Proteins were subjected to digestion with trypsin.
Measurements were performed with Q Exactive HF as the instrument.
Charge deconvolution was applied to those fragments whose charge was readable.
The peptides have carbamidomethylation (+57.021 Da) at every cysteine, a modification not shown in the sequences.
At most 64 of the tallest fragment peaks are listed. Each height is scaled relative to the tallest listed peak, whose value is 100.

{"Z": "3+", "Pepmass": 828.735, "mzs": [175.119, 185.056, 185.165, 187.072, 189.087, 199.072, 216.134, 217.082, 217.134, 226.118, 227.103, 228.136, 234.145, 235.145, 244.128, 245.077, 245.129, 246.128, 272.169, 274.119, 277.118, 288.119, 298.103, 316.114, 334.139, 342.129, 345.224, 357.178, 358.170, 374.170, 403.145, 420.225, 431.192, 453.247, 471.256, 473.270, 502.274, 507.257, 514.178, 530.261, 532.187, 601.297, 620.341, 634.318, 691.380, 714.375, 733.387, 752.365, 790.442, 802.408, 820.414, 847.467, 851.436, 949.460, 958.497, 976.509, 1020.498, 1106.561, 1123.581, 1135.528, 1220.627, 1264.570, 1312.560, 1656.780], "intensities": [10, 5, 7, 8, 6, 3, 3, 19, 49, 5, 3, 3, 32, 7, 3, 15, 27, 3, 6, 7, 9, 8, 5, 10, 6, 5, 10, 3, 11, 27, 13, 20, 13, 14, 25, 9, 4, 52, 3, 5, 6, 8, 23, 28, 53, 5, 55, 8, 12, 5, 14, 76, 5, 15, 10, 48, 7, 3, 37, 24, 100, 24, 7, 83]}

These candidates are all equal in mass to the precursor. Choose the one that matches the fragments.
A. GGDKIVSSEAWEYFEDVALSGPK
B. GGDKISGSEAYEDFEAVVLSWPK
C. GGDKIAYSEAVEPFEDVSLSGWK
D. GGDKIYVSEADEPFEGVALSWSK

D fits best. Matched b and y ion counts: 2 for A, 2 for B, 3 for C and 19 for D.

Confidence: 99%
Annotated peaks: 234.145 -> y(2) | 420.225 -> y(3) | 507.257 -> y(4) | 620.341 -> y(5) | 691.380 -> y(6) | 790.442 -> y(7) | 847.467 -> y(8) | 976.509 -> y(9) | 1123.581 -> y(10) | 1220.627 -> y(11) | 358.170 -> b(4) | 471.256 -> b(5) | 634.318 -> b(6) | 733.387 -> b(7) | 820.414 -> b(8) | 949.460 -> b(9) | 1020.498 -> b(10) | 1135.528 -> b(11) | 1264.570 -> b(12) | 216.134 -> y(2)-H2O | 245.129 -> y(4)-H2O²⁺ | 958.497 -> y(9)-H2O | 1106.561 -> y(10)-NH3 | 453.247 -> b(5)-H2O | 802.408 -> b(8)-H2O | 187.072 -> int. AD | 189.087 -> int. SE-CO | 199.072 -> int. SE-H2O | 217.082 -> int. SE | 227.103 -> int. EP | 228.136 -> int. GVA | 244.128 -> int. DK | 245.077 -> int. DE | 274.119 -> int. SW | 277.118 -> int. FE | 288.119 -> int. SEA | 298.103 -> int. EAD-H2O | 316.114 -> int. EAD | 334.139 -> int. FEG | 342.129 -> int. DEP | 357.178 -> int. EGVA | 374.170 -> int. EPF | 403.145 -> int. SEAD | 431.192 -> int. PFEG | 530.261 -> int. PFEGV | 601.297 -> int. PFEGVA